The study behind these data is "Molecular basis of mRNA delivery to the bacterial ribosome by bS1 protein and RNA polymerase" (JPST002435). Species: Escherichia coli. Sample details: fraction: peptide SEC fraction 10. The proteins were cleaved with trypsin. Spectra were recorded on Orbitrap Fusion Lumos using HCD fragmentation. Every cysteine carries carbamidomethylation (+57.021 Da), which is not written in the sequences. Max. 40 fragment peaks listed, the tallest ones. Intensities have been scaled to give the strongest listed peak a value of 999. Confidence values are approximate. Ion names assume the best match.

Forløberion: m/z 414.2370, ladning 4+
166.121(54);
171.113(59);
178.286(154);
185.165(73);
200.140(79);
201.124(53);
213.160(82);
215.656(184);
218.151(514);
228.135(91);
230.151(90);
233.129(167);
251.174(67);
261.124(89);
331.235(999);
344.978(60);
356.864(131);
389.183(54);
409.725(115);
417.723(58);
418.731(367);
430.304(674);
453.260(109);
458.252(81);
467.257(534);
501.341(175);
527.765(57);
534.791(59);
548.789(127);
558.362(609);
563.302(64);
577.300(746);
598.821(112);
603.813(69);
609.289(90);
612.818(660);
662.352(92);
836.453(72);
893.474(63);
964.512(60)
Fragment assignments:
y3++: 166.12
internal-AV: 171.11
internal-VL-CO: 185.17
y2-H2O: 200.14
y2-NH3: 201.12
internal-VL: 213.16
y4++: 215.66
y2: 218.15
internal-GAV: 228.14
b2: 230.15
internal-PY-CO: 233.13
y5++: 251.17
internal-PY: 261.12
y3: 331.24
internal-PYGA: 389.18
b7++: 418.73
y4: 430.30
b8-H2O++: 458.25
b8++: 467.26
y5: 501.34
b9++: 548.79
y6: 558.36
b10++: 577.30
b11-H2O++: 603.81
b5: 609.29
b11++: 612.82
b12++: 662.35
b7: 836.45
Possible peptides: {"TKESYKVPYGAVLAK": "near certain"}
Monoisotopic mass: 1652.9138 Da
Precursor error: +3.1 ppm
Intensity explained: 87%
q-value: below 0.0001
Protein's organism: Escherichia coli
Observed mass: 1652.919 Da
Order not fixed by the main ion series: T1-K2, E3-Y5, K6-V7, A14-K15